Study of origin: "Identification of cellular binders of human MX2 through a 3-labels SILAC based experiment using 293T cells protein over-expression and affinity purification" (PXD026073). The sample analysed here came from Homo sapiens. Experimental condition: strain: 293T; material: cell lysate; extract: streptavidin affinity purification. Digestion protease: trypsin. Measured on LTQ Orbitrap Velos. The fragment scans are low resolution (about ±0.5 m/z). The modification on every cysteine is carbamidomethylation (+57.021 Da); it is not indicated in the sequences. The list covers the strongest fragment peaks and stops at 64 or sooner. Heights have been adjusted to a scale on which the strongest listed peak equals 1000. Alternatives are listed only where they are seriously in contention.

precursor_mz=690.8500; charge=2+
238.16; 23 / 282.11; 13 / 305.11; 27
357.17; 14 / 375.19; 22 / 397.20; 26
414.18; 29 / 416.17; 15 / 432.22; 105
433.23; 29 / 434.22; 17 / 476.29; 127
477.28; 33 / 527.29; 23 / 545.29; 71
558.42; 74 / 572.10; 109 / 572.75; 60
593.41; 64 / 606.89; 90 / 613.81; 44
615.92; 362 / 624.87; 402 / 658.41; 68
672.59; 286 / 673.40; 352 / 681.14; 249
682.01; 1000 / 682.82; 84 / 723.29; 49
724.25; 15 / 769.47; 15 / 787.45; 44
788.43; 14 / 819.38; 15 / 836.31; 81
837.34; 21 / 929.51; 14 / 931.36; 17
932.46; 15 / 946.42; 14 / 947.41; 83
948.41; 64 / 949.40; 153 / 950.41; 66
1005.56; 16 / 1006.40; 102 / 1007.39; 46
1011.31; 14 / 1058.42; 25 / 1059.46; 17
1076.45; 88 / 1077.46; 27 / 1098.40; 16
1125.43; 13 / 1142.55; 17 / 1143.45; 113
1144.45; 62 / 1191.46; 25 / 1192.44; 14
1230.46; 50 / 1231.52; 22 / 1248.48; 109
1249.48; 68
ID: K(+4)GDECELLGHSK(+4) (confidence 0.90)
Mods: a SILAC label on K1 and a SILAC label on K12; Matched intensity: 67%; Bond coverage: 10 of 11; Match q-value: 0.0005; From protein: Elongation factor Tu, mitochondrial (TUFM, P49411); Protein's organism: Homo sapiens; Precursor neutral mass: 1379.685 Da
Assignments:
- 682.01: precursor-H2O(2+)
- 624.87: y11(2+)
- 615.92: b11(2+) or y11-H2O(2+)
- 949.40: b8
- 1143.45: b10
- 1248.48: y11
- 432.22: y4
- 1006.40: b9
- 606.89: b11-H2O(2+)
- 1076.45: y9
- 947.41: y8
- 836.31: b7
- 545.29: y5
- 658.41: y6
- 1249.48: y11 13C
- 950.41: b8 13C
- 948.41: y8 13C
- 1144.45: b10 13C
- 723.29: b6
- 1007.39: b9 13C
- 787.45: y7
- 414.18: y4-H2O
- 433.23: y4 13C
- 1077.46: y9 13C
- 305.11: b3
- 1191.46: y10
- 1058.42: y9-H2O
- 238.16: y2
- 527.29: y5-H2O
- 375.19: y3
- 837.34: b7 13C
- 931.36: b8-H2O
- 724.25: b6 13C
- 416.17: b4-H2O
- 1192.44: y10 13C
- 788.43: y7 13C
- 1125.43: b10-H2O